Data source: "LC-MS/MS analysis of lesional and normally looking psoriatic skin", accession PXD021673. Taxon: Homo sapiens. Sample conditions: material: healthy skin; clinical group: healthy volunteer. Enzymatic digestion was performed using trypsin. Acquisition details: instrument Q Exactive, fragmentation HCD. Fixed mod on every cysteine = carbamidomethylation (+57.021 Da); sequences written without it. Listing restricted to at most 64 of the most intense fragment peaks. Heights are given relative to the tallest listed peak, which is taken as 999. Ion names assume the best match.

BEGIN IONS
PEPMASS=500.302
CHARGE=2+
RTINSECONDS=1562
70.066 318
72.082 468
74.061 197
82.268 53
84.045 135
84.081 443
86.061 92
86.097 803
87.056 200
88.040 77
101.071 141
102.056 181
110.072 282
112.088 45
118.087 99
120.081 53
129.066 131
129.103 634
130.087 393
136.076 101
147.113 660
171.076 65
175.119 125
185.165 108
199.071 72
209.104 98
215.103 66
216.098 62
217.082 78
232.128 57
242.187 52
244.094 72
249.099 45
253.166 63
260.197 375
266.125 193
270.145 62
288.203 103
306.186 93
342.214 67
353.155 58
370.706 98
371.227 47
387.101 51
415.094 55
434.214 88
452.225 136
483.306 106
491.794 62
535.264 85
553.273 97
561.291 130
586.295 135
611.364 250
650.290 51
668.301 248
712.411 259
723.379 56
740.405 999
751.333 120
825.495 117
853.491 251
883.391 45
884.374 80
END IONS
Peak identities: 740.405 b6, 86.097 imm. L/I, 147.113 y1, 129.103 y1-18, 72.082 imm. V, 84.081 imm. K-17, 130.087 y1-17, 260.197 y2, 712.411 a6, 853.491 b7, 611.364 b5, 87.056 imm. N, 102.056 imm. E, 101.071 imm. Q, 84.045 imm. E-18, 825.495 a7, 483.306 b4, 370.706 b6(2+), 306.186 b5(2+), 253.166 b2-17, 491.794 p-17(2+), 723.379 b6-17, 242.187 y2-18, 371.227 y3-18, 112.088 imm. R-17
Proposed sequence: IRNVQELK
Certainty: probable, 95%
Lower-ranked matches: none close
Mods: none
Chemical formula: C43H78N14O13
Matched intensity: 63%
Cleavages seen: 4 of 7
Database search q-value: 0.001
Organism: Homo sapiens
Observed mass: 998.589 Da
Termini: one end was not made by the enzyme